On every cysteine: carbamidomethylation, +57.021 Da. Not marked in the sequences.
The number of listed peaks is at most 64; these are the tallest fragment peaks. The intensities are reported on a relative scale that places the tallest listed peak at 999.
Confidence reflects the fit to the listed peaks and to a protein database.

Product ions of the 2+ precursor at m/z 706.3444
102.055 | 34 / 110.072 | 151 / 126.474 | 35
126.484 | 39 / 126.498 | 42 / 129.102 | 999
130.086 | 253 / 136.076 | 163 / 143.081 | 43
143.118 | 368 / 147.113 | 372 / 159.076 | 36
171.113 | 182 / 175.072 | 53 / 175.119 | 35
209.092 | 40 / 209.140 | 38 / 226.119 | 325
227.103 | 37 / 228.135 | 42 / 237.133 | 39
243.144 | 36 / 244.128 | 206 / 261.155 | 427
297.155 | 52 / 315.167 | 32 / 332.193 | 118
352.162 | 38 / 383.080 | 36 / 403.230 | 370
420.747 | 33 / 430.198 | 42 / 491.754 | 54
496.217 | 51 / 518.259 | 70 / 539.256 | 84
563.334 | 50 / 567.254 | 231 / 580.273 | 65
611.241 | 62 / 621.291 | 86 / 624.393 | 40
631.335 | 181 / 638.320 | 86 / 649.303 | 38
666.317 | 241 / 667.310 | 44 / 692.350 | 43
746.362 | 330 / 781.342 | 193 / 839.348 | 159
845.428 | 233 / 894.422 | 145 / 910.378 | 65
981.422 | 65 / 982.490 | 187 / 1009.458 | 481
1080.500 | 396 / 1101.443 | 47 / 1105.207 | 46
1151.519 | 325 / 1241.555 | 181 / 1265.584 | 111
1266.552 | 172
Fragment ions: 110.072 [immonium H], 129.102 [y1-H2O], 130.086 [y1-NH3], 143.081 [internal-AA], 143.118 [a2], 147.113 [y1], 171.113 [b2], 209.140 [internal-HV-CO], 228.135 [b3], 237.133 [internal-HV], 243.144 [y2-H2O], 244.128 [y2-NH3], 261.155 [y2], 297.155 [b4-H2O], 315.167 [b4], 332.193 [y3], 352.162 [internal-DHV], 403.230 [y4], 430.198 [b5], 491.754 [y9^2], 518.259 [y5], 539.256 [a6], 567.254 [b6], 621.291 [y12^2], 631.335 [y6], 666.317 [b7], 746.362 [y7], 781.342 [b8], 845.428 [y8], 894.422 [b9], 982.490 [y9], 1009.458 [b10], 1080.500 [b11], 1151.519 [b12], 1241.555 [y12], 1265.584 [b13]
Proposed sequence: GIGSDHVDLDAANK (prob. 99%)
Elemental formula: C58H94N18O23 | Monoisotopic mass: 1410.6739 Da | Precursor error: +0.2 ppm

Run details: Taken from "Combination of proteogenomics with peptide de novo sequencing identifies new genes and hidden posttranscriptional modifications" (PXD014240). Sampled organism(s): Sordaria macrospora. Digest: trypsin.